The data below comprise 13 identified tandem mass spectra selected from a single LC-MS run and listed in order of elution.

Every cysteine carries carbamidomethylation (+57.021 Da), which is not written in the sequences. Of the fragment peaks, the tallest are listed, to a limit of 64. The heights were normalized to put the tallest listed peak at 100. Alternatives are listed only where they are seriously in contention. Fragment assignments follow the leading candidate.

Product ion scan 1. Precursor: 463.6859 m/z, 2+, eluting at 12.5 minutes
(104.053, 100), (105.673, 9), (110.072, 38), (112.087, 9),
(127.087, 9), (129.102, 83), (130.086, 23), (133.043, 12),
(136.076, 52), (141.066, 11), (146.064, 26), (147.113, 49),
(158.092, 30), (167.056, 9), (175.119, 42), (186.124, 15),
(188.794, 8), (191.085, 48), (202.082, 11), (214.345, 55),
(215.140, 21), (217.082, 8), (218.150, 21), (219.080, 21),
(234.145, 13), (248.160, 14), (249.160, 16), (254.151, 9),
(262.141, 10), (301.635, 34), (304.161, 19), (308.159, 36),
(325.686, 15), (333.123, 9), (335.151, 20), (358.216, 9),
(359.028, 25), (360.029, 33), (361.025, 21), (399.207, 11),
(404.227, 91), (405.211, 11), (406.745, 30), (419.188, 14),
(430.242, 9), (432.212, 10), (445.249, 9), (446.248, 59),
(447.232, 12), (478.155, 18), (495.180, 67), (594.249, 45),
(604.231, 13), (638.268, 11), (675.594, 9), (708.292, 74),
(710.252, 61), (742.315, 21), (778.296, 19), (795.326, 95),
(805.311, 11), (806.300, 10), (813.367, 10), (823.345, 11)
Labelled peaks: 175.12 -> y1 +R, 335.15 -> y2 +C, 495.18 -> y3 +C, 594.25 -> y4 +V, 708.29 -> y5 +N, 795.33 -> y6 +S, 219.08 -> b2 +MS, 333.12 -> b3 +N, 158.09 -> y1-NH3, 478.16 -> y3-NH3, 778.30 -> y6-NH3, 191.09 -> a2, 104.05 -> imm(M), 112.09 -> imm(R-NH3), 133.04 -> imm(C(cam))
Possible identities:
1. MSNVCCR: 0.99

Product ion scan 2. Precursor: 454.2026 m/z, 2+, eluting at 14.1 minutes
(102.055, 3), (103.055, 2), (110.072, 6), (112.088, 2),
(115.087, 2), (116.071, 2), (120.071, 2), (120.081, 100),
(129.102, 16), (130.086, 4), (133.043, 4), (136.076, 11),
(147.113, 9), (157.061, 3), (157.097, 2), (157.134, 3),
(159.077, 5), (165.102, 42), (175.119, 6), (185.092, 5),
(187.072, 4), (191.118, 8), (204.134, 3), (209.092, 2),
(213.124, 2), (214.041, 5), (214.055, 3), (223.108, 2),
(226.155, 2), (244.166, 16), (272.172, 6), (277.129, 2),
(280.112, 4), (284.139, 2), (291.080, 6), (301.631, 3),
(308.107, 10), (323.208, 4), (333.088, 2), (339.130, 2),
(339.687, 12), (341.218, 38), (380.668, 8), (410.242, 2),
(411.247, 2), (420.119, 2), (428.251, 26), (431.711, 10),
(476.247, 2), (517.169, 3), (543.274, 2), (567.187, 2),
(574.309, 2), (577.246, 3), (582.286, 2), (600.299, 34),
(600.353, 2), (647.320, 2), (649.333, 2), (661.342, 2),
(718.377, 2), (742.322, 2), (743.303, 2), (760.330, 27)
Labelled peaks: 147.11 -> y1 +K, 244.17 -> y2 +P, 341.22 -> y3 +P, 428.25 -> y4 +S, 543.27 -> y5 +D, 600.30 -> y6 +G, 760.33 -> y7 +C, 380.67 -> y7^2, 308.11 -> b2 +FC, 567.19 -> b5 +GDS, 129.10 -> y1-H2O, 130.09 -> y1-NH3, 226.16 -> y2-H2O, 323.21 -> y3-H2O, 410.24 -> y4-H2O, 582.29 -> y6-H2O, 742.32 -> y7-H2O, 743.30 -> y7-NH3, 280.11 -> a2, 157.10 -> int(SP-CO), 185.09 -> int(SP), 333.09 -> int(CGD), 420.12 -> int(CGDS), 120.08 -> imm(F), 133.04 -> imm(C(cam))
Possible identities:
1. FCGDSPPK: 0.99

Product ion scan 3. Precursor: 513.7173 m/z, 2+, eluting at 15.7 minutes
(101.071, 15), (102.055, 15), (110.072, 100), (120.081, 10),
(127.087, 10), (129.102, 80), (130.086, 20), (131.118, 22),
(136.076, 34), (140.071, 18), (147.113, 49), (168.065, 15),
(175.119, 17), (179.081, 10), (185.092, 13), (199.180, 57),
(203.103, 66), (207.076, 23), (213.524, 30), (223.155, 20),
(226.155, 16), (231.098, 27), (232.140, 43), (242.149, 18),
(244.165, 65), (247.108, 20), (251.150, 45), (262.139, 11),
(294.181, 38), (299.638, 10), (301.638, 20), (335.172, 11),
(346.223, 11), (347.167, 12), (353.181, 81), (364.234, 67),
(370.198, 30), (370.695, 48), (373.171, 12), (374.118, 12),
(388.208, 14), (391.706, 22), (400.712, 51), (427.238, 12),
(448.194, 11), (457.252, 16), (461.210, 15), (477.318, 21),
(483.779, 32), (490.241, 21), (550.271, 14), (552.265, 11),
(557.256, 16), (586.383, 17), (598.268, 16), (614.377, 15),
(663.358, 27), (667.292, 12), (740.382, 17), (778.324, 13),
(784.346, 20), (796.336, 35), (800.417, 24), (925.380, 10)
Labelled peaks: 147.11 -> y1 +K, 294.18 -> y2 +F, 552.27 -> y4 +EE, 667.29 -> y5 +D, 796.34 -> y6 +E, 925.38 -> y7 +E, 231.10 -> b2 +TE, 129.10 -> y1-H2O, 130.09 -> y1-NH3, 778.32 -> y6-H2O, 203.10 -> a2, 102.06 -> imm(E), 120.08 -> imm(F)
Possible identities:
1. TEEDEEFK: 0.99

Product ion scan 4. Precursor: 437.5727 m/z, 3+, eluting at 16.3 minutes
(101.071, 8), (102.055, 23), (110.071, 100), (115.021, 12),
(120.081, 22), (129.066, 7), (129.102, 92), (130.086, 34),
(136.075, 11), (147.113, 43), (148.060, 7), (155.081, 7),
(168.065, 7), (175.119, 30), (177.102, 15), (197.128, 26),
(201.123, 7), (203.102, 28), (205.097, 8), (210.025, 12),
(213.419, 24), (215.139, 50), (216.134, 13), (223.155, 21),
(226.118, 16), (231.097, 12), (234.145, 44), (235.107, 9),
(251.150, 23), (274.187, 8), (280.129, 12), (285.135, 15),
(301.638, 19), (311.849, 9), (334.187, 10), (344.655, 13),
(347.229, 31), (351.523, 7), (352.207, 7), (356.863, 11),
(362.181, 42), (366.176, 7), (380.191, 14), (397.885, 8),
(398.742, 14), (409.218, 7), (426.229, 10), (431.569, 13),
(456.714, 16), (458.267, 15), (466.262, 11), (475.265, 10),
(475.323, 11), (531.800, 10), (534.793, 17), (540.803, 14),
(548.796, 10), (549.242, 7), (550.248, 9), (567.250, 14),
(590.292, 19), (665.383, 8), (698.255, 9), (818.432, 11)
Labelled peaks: 147.11 -> y1 +K, 234.15 -> y2 +S, 347.23 -> y3 +L, 475.32 -> y4 +K, 352.21 -> y6^2 +NN, 818.43 -> y7 +D, 466.26 -> y8^2 +L, 534.79 -> y9^2 +H, 356.86 -> y9^3, 380.19 -> b3 +ELH, 129.10 -> y1-H2O, 130.09 -> y1-NH3, 216.13 -> y2-H2O, 362.18 -> b3-H2O, 475.27 -> b4-H2O, 590.29 -> b5-H2O, 102.06 -> a1, 215.14 -> a2, 431.57 -> precursor-H2O^3, 201.12 -> int(LS), 223.16 -> int(LH-CO), 251.15 -> int(LH), 366.18 -> int(HLD), 110.07 -> imm(H)
Possible identities:
1. ELHLDNNKLSK: 0.99

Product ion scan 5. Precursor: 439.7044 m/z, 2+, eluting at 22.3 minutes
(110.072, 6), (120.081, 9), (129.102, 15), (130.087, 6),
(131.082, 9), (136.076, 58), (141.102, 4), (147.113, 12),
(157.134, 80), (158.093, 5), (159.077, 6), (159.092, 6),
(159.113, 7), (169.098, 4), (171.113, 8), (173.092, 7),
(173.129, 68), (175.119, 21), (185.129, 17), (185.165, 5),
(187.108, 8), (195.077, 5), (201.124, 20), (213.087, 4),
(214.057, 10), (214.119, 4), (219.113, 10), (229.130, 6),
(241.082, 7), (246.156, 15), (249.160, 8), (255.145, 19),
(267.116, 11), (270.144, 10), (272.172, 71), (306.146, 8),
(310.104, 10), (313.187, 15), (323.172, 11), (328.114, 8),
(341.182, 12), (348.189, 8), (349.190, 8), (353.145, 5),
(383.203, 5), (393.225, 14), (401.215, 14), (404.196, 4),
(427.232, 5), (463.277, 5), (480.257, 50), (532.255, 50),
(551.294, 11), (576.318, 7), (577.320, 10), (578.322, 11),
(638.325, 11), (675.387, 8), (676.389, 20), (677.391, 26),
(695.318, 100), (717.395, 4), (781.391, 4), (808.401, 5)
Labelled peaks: 175.12 -> y1 +R, 246.16 -> y2 +A, 393.23 -> y3 +F, 480.26 -> y4 +S, 551.29 -> y5 +A, 638.33 -> y6 +S, 241.08 -> b2 +[-17.0265]-QE, 328.11 -> b3 +S, 158.09 -> y1-NH3, 229.13 -> y2-NH3, 310.10 -> b3-H2O, 213.09 -> a2, 120.08 -> imm(F)
Possible identities:
1. [-17.0265]-QESASFAR: 0.99

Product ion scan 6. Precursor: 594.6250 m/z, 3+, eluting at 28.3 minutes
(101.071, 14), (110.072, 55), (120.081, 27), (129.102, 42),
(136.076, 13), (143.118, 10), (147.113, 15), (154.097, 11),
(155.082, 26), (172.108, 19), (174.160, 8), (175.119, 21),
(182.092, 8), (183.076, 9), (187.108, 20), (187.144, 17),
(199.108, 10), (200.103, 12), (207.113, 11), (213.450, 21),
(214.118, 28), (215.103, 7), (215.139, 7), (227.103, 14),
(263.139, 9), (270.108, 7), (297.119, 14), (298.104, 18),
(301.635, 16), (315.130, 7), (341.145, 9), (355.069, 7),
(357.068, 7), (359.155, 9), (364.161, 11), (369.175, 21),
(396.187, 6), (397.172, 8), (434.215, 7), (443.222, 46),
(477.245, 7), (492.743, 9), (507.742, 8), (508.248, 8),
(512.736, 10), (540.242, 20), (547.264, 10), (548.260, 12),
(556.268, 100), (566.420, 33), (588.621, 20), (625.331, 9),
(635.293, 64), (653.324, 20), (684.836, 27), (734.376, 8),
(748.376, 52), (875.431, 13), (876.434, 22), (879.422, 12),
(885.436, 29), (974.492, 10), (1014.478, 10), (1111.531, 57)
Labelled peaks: 175.12 -> y1 +R, 434.22 -> y3 +CV, 548.26 -> y4 +N, 635.29 -> y5 +S, 748.38 -> y6 +L, 885.44 -> y7 +H, 443.22 -> y7^2, 1014.48 -> y8 +E, 507.74 -> y8^2, 1111.53 -> y9 +P, 556.27 -> y9^2, 684.84 -> y12^2 +SGI, 734.38 -> y13^2 +V, 200.10 -> b2 +QA, 315.13 -> b3 +D, 547.26 -> y9-H2O^2, 182.09 -> b2-H2O, 183.08 -> b2-NH3, 297.12 -> b3-H2O, 298.10 -> b3-NH3, 396.19 -> b4-H2O, 397.17 -> b4-NH3, 540.24 -> b6-H2O, 653.32 -> b7-H2O, 879.42 -> b9-H2O, 101.07 -> a1, 172.11 -> a2, 588.62 -> precursor-H2O^3, 187.11 -> int(VS), 199.11 -> int(PE-CO), 215.10 -> int(DV), 227.10 -> int(PE), 359.16 -> int(DVSG), 364.16 -> int(PEH), 477.25 -> int(IPEH), 110.07 -> imm(H), 508.25 -> y8^2 M+1
Possible identities:
1. QADVSGIPEHLSNCVR: 0.99

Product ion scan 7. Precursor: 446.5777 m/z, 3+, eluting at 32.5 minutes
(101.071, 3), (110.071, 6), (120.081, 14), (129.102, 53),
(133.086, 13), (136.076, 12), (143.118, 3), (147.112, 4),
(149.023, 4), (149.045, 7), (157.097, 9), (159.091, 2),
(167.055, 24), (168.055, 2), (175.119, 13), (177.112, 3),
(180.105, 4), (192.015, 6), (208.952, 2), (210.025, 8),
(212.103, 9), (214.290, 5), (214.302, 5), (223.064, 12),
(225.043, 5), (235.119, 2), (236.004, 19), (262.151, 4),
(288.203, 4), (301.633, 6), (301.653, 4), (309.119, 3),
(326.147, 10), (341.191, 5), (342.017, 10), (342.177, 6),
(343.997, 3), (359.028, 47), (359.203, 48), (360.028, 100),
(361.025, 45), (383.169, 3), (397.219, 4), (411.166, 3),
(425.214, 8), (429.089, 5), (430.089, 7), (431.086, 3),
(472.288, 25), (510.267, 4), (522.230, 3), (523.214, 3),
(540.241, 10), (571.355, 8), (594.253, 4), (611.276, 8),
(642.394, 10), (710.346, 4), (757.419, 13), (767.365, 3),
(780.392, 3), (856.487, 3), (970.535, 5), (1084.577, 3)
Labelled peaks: 175.12 -> y1 +R, 262.15 -> y2 +S, 359.20 -> y3 +P, 180.11 -> y3^2, 472.29 -> y4 +L, 571.36 -> y5 +V, 642.39 -> y6 +A, 757.42 -> y7 +D, 856.49 -> y8 +V, 970.54 -> y9 +N, 1084.58 -> y10 +N, 157.10 -> b2 +GV, 767.37 -> b8, 341.19 -> y3-H2O, 342.18 -> y3-NH3, 129.10 -> a2, 326.15 -> int(PNN), 425.21 -> int(VPNN), 540.24 -> int(PNNVD), 611.28 -> int(PNNVDA)
Possible identities:
1. GVPNNVDAVLPSR: 0.99

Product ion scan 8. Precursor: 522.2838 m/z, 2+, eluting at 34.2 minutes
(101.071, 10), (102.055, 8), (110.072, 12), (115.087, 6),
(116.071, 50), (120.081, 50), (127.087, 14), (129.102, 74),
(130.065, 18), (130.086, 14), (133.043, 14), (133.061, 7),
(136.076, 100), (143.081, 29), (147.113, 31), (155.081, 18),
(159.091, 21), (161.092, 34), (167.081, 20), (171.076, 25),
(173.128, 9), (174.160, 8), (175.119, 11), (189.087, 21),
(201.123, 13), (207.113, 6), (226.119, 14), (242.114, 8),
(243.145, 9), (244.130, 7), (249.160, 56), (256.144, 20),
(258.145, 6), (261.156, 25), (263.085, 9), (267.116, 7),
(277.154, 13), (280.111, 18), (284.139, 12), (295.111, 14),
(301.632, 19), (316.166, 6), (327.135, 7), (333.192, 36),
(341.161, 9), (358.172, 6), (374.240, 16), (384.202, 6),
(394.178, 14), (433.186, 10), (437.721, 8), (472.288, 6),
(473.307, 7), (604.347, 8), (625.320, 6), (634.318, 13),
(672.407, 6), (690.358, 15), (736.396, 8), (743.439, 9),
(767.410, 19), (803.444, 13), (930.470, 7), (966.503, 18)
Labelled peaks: 147.11 -> y1 +K, 261.16 -> y2 +N, 374.24 -> y3 +L, 473.31 -> y4 +V, 604.35 -> y5 +M, 767.41 -> y6 +Y, 930.47 -> y7 +Y, 277.15 -> b2 +IY, 129.10 -> y1-H2O, 130.09 -> y1-NH3, 243.15 -> y2-H2O, 244.13 -> y2-NH3, 249.16 -> a2, 394.18 -> int(YMV), 136.08 -> imm(Y)
Possible identities:
1. IYYMVLNK: 0.99

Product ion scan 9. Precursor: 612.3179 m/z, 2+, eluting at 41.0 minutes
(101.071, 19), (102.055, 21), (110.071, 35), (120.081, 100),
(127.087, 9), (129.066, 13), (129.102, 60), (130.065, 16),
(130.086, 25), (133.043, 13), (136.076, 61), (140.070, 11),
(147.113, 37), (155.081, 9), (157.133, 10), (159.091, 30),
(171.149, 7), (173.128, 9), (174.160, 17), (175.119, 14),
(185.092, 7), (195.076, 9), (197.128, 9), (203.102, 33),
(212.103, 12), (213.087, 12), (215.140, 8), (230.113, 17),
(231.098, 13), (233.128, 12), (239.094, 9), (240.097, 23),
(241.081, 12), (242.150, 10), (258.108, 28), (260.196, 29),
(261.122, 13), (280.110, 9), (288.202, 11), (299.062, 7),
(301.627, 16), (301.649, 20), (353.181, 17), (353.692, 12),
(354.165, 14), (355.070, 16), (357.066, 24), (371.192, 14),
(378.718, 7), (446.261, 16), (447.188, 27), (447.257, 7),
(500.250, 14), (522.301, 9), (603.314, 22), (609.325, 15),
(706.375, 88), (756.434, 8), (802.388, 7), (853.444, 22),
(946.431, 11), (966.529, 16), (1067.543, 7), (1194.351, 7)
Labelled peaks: 147.11 -> y1 +K, 260.20 -> y2 +L, 446.26 -> y4 +GE, 609.33 -> y5 +Y, 706.38 -> y6 +P, 353.69 -> y6^2, 853.44 -> y7 +F, 966.53 -> y8 +L, 258.11 -> b2 +QE, 371.19 -> b3 +L, 129.10 -> y1-H2O, 130.09 -> y1-NH3, 240.10 -> b2-H2O, 241.08 -> b2-NH3, 353.18 -> b3-H2O, 354.17 -> b3-NH3, 500.25 -> b4-H2O, 946.43 -> b8-H2O, 101.07 -> a1, 230.11 -> a2, 603.31 -> precursor-H2O^2, 233.13 -> int(PY-CO), 261.12 -> int(PY), 447.19 -> int(PYGE), 102.06 -> imm(E), 120.08 -> imm(F), 136.08 -> imm(Y)
Possible identities:
1. QELFPYGELK: 0.99

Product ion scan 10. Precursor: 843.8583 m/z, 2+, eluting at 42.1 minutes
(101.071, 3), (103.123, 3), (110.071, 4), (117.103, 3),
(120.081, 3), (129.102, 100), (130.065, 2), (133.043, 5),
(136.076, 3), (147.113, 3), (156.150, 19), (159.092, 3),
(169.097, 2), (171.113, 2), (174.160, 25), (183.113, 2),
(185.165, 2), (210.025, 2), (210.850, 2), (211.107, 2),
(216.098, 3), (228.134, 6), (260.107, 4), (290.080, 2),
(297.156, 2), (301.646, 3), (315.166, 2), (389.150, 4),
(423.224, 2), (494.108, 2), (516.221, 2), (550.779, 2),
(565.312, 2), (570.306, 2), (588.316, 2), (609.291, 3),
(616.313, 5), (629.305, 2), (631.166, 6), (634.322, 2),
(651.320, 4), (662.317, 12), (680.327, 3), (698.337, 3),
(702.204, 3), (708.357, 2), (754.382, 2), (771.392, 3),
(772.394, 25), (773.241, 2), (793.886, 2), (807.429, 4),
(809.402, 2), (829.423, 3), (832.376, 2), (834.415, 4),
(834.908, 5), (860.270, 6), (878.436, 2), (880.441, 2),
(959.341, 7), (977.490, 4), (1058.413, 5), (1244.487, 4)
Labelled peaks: 1058.41 -> y8, 1244.49 -> y9 +W, 315.17 -> b3 +KEG, 629.31 -> b5 +QW, 297.16 -> b3-H2O, 101.07 -> imm(Q), 133.04 -> imm(C(cam)), 136.08 -> imm(Y), 159.09 -> imm(W)
Possible identities:
1. KEGQWDCDACYVR: 0.90

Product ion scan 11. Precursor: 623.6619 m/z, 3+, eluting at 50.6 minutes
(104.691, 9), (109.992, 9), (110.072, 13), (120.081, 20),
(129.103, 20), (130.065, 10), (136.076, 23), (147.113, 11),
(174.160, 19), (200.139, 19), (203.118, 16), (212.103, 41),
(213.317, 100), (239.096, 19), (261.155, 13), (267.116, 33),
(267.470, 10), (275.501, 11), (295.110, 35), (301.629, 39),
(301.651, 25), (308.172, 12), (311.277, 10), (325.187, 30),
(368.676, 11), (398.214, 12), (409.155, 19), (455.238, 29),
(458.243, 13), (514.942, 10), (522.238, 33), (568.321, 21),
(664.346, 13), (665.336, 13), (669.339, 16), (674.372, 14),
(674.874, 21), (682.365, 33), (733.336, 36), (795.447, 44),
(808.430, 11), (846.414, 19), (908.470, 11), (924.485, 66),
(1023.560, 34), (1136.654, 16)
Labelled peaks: 147.11 -> y1 +K, 261.16 -> y2 +N, 398.21 -> y3 +H, 455.24 -> y4 +G, 568.32 -> y5 +L, 682.37 -> y6 +N, 795.45 -> y7 +L, 924.49 -> y8 +E, 1023.56 -> y9 +V, 1136.65 -> y10 +L, 674.37 -> y12^2 +PN, 295.11 -> b2 +M[+15.9949]F, 409.16 -> b3 +N, 522.24 -> b4 +L, 733.34 -> b6 +PN, 846.41 -> b7 +L, 129.10 -> y1-H2O, 665.34 -> y6-NH3, 458.24 -> b4-CH4SO, 669.34 -> b6-CH4SO, 267.12 -> a2, 212.10 -> int(PN), 308.17 -> int(LGH), 325.19 -> int(NLP), 110.07 -> imm(H), 120.08 -> imm(F), 674.87 -> y12^2 M+1
Possible identities:
1. M[+15.9949]FNLPNLVELNLGHNK: 0.99

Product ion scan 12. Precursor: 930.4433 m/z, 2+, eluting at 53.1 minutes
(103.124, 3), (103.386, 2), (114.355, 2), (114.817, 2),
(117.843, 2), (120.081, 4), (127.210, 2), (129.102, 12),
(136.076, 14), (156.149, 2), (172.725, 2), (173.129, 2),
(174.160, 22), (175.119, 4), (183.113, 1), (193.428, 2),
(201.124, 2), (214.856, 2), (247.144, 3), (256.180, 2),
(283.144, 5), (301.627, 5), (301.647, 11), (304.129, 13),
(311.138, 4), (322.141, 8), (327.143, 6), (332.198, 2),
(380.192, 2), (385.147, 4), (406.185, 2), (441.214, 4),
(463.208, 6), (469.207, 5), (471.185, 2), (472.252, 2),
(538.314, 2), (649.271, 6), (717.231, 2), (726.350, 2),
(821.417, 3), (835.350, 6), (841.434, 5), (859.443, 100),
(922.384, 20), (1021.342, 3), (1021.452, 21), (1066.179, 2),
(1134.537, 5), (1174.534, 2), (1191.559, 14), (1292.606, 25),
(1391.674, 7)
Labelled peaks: 175.12 -> y1 +R, 406.19 -> y3 +CA, 463.21 -> y4 +G, 649.27 -> y6 +GE, 835.35 -> y7 +W, 922.38 -> y8 +S, 1021.45 -> y9 +V, 1134.54 -> y10 +I, 1191.56 -> y11 +G, 1292.61 -> y12 +T, 1391.67 -> y13 +V, 322.14 -> b3 +GTY, 469.21 -> b4 +F, 726.35 -> b7 +VTG, 1174.53 -> y11-NH3, 304.13 -> b3-H2O, 821.42 -> b8-H2O, 441.21 -> a4, 173.13 -> int(VT-CO), 183.11 -> int(VT-H2O), 201.12 -> int(VT), 247.14 -> int(FV), 283.14 -> int(YF-CO), 311.14 -> int(YF), 120.08 -> imm(F), 136.08 -> imm(Y)
Possible identities:
1. GTYFVTGIVSWGEGCAR: 0.99

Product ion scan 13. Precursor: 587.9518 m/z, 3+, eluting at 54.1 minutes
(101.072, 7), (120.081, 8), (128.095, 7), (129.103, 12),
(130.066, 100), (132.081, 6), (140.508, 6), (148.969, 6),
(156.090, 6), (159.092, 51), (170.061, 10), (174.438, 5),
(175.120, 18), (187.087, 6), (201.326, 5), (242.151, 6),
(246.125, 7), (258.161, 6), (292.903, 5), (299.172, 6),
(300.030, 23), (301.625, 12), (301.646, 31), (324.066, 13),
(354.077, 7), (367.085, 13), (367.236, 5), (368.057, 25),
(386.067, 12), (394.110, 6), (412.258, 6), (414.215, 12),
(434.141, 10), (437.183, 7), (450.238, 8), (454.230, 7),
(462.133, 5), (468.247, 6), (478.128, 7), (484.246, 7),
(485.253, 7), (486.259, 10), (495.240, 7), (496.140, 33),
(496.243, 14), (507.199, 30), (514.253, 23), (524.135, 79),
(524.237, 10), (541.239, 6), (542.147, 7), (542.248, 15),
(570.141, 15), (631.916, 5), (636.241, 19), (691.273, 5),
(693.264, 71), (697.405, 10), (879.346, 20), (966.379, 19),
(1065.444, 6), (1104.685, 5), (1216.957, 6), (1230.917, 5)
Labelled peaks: 175.12 -> y1 +R, 507.20 -> y4 +GCD, 636.24 -> y5 +E, 693.26 -> y6 +G, 879.35 -> y7 +W, 966.38 -> y8 +S, 1065.44 -> y9 +V, 414.22 -> b3 +WVQ, 697.41 -> b6 +LGI, 258.16 -> a2, 299.17 -> int(QLG), 412.26 -> int(QLGI), 462.13 -> int(EGCD), 101.07 -> imm(Q), 159.09 -> imm(W)
Possible identities:
1. WVQLGIVSWGEGCDR: 0.99

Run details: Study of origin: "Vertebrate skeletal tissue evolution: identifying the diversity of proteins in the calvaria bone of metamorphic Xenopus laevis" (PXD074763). Derived from Xenopus laevis. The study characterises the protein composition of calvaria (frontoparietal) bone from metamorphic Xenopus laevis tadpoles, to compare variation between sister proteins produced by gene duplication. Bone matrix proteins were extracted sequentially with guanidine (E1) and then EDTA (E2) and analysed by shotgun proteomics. Stage NF60 calvaria cleaned with collagenase/trypsin and dried, chondroitinase-treated, then extracted sequentially with 4 M guanidine (E1) and 0.5 M EDTA (E2). SP3 cleanup and trypsin digestion, reversed-phase nanoLC on UltiMate 3000 with Q Exactive HF-X, HCD. Sample conditions: material: calvaria bone (frontoparietal); time: stage NF60 (metamorphic tadpole). The digest was prepared with trypsin. MS instrument: Q Exactive HF-X | fragmentation: HCD.